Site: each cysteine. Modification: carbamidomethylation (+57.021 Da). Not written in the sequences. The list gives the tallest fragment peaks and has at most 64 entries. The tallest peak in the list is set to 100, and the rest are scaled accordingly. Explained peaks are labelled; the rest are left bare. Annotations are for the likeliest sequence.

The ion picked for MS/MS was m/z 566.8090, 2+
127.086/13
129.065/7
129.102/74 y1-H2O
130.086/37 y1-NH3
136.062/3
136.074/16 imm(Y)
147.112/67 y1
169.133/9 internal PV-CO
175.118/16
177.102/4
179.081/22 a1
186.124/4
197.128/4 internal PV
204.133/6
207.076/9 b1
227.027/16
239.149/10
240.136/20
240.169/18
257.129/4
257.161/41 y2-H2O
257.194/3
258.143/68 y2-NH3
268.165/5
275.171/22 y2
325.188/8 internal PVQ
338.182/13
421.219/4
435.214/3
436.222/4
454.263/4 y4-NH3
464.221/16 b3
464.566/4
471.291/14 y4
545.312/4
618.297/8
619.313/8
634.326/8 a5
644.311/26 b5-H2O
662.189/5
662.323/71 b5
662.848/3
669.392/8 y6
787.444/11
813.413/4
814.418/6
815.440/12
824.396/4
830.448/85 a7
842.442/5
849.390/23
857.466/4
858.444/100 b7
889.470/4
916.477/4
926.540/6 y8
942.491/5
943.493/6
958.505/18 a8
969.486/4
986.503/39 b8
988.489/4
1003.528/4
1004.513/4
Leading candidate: (carb)-YTRPTPVQK
Confidence in the match: 0.85
Modifications: carbamylation on the N-terminus | Formula: C50H81N15O15 | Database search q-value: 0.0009 | Order not shown by the fragments: T2-R3, P4-T5, P6-V7

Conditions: The sample analysed here came from Homo sapiens. The sample: strain: HepG2-NTCP-K7; material: cell extract; time: 5 min; extract: streptavidin bead pull-down, urea elution. Protease: trypsin. Instrument: Orbitrap Exploris 480, HCD.